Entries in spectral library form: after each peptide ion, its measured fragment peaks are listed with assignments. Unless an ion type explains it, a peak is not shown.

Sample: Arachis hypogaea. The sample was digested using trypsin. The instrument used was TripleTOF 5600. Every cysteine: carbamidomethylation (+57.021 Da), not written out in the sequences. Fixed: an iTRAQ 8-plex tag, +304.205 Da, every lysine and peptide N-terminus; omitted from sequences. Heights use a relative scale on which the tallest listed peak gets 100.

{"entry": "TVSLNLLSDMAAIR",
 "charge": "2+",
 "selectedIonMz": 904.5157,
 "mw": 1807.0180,
 "peak_list": [[406.252, 88.6, "b(1)"], [505.332, 58.2, "b(2)"], [561.315, 91.4, "y(5)"], [763.376, 56.3, "y(7)"], [819.491, 49.8, "b(5)"], [876.462, 70.8, "y(8)"], [895.508, 100.0, "precursor-H2O²⁺"], [1103.596, 46.6, "y(10)"], [1216.666, 49.8, "y(11)"], [1247.716, 49.6, "b(9)"], [1303.702, 49.8, "y(12)"], [1402.776, 55.6, "y(13)"]]}
Est. probability: 99%